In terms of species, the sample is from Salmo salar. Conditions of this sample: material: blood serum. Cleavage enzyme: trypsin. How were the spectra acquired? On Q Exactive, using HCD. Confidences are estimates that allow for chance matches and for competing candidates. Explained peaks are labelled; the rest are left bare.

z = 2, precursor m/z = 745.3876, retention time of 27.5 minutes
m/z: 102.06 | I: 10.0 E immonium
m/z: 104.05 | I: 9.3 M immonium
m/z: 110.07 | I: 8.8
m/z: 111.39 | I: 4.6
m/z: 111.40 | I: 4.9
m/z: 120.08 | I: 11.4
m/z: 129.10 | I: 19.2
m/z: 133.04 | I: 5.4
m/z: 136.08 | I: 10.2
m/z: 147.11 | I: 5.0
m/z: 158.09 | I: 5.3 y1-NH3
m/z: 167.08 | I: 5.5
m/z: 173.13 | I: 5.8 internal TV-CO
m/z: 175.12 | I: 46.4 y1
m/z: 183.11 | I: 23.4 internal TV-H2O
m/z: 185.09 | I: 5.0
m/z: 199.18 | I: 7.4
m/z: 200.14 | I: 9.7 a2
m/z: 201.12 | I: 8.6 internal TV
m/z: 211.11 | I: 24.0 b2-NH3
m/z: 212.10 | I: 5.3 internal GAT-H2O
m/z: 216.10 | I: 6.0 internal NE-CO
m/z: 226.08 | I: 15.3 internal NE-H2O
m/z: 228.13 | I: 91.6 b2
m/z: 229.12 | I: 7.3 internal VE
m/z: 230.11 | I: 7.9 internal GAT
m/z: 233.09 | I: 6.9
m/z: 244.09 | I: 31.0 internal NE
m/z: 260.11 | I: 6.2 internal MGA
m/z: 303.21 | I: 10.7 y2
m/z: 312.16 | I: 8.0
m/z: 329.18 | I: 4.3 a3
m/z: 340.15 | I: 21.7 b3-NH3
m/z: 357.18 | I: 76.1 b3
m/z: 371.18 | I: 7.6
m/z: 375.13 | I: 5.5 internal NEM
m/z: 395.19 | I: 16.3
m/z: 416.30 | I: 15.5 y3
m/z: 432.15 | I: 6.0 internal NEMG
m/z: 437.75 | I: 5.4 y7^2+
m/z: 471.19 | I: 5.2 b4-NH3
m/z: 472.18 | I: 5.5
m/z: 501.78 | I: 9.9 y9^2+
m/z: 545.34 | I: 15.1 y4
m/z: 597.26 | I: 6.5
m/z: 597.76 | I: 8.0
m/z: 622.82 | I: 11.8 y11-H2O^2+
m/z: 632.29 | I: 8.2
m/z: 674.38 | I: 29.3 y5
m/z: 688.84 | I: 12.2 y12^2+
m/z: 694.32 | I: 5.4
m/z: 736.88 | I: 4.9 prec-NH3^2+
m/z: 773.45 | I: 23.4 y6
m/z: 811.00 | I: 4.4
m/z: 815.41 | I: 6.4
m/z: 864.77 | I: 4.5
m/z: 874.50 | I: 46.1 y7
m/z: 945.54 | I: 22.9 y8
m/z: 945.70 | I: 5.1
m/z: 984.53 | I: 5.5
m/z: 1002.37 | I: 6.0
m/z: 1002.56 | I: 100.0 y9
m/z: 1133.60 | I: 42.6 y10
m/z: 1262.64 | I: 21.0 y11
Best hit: LNEMGATVEELKR
ID confidence: confident, 99%
Alternative assignments: none
Mods: none; Molecular formula: C62H108N18O22S; Intensity explained: 81%; Bonds covered: 12 of 12; Observed mass: 1488.761 Da